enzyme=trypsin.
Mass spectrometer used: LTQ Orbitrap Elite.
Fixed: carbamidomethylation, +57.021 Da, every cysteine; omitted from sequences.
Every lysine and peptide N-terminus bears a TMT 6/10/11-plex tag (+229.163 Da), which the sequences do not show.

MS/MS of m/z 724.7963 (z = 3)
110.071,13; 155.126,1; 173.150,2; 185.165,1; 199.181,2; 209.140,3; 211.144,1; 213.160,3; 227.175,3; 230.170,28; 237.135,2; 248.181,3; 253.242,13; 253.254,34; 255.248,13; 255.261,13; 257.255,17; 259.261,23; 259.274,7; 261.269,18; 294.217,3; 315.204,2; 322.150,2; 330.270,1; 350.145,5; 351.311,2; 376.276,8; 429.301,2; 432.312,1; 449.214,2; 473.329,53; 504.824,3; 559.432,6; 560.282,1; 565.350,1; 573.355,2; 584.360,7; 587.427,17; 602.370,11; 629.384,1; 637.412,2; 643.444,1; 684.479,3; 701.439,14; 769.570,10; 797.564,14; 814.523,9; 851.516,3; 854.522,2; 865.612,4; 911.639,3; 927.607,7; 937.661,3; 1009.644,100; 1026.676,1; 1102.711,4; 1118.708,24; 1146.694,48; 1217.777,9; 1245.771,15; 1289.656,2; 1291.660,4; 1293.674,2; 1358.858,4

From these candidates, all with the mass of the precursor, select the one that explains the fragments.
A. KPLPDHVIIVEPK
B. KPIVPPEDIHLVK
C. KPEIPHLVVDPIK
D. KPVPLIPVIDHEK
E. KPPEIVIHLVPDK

KPLPDHVIIVEPK (A).

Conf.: confident
Peak annotations:
110.071 imm(H)
185.165 int. VI-CO
199.181 int. II-CO
209.140 int. HV-CO
211.144 int. PL
213.160 int. VI
227.175 int. II
230.170 tag ion
237.135 int. HV
294.217 b1++
350.145 int. PDH
376.276 y1
449.214 int. PDHV
473.329 y2
559.432 a1
560.282 int. PLPDH
584.360 y3-H2O
587.427 b1
602.370 y3
684.479 b2
701.439 y4
769.570 a3
797.564 b3
814.523 y5
927.607 y6
1009.644 b5
1026.676 y7
1118.708 a6
1146.694 b6
1217.777 a7
1245.771 b7
1358.858 b8